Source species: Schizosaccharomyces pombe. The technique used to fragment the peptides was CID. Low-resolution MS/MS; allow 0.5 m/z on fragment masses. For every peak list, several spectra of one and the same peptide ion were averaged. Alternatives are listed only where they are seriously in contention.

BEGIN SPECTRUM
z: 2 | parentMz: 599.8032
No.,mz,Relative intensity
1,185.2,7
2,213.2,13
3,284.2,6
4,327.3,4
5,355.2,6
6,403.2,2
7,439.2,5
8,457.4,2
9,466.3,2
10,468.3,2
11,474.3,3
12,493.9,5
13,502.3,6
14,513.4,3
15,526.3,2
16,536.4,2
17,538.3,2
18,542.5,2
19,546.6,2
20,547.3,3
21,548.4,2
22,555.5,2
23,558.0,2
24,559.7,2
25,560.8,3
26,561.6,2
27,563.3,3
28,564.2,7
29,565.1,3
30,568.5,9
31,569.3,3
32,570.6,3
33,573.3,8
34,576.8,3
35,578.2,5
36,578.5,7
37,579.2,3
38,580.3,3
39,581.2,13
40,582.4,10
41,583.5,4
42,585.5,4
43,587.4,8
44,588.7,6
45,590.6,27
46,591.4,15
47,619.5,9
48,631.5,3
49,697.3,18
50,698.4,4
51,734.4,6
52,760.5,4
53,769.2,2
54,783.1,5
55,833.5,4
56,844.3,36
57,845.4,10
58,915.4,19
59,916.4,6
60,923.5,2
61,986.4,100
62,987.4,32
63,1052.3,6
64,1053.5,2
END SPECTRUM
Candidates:
1. LVAAFEEYEK (0.99)
Calculated mass: 1197.5918 Da
Explained intensity: 60%
Protein match: Small glutamine-rich tetratricopeptide repeat-containing protein 2 (sgt2, O13797)
Taxon: Schizosaccharomyces pombe
Matched peaks:
- 439.2: y3
- 697.3: y5
- 844.3: y6
- 915.4: y7
- 986.4: y8
- 213.2: b2
- 284.2: b3
- 355.2: b4
- 502.3: b5
- 760.5: b7
- 923.5: b8
- 185.2: a2
- 327.3: a4
- 474.3: a5
- 590.6: precursor-H2O(2+)
- 698.4: y5 M+1
- 845.4: y6 M+1
- 916.4: y7 M+1
- 987.4: y8 M+1